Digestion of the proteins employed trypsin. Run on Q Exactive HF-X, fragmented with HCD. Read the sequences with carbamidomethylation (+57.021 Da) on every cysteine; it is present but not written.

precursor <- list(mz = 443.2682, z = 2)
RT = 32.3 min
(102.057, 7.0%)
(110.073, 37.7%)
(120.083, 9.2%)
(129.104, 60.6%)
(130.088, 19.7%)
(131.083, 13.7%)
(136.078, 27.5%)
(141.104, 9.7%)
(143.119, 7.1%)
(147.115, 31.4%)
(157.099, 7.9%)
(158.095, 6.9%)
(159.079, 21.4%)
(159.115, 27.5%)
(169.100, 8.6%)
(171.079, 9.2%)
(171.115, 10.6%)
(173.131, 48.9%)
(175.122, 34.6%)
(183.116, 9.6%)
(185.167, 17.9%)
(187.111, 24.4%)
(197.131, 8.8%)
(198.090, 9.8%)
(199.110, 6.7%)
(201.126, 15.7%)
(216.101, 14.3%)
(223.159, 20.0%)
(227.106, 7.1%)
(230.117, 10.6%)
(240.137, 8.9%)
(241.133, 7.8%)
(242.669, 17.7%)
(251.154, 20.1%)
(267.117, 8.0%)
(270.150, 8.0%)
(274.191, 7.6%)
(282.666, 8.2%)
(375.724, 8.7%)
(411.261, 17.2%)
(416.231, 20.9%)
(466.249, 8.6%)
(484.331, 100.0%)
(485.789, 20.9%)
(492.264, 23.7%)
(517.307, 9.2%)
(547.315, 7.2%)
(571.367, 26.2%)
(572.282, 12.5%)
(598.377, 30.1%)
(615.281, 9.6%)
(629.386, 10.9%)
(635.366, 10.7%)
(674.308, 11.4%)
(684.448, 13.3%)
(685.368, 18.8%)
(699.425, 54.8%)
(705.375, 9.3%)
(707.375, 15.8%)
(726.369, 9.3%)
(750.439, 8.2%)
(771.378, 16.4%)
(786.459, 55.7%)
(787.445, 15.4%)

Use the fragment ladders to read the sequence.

Precursor m/z 443.2682 at 2+ works out to 884.522 Da neutral mass.

Stepping through the y ions from the C-terminus, beginning from water plus a proton (19.018):
y1 175.122: +156.104 = R
y2 274.191: +99.069 = V
y4 484.331: +210.140 = possibly L/I + P
y5 598.377: +114.046 = N
y6 699.425: +101.048 = T
y7 786.459: +87.034 = S
Step from the last y ion to MH+: 99.07 = V

Combined: VSTN[210.140 Da]VR. These steps give only the mass of each gap.

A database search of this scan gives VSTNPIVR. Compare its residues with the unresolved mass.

PI weighs 210.137, for the gap of 210.140.
The peptide's calculated mass is 884.508 Da.

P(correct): 99%
Fragment matches: 158.095 [y1-NH3], 159.115 [a2], 169.100 [b2-H2O], 175.122 [y1], 187.111 [b2], 242.669 [y4²⁺], 270.150 [b3-H2O], 274.191 [y2], 484.331 [y4], 598.377 [y5], 699.425 [y6], 786.459 [y7]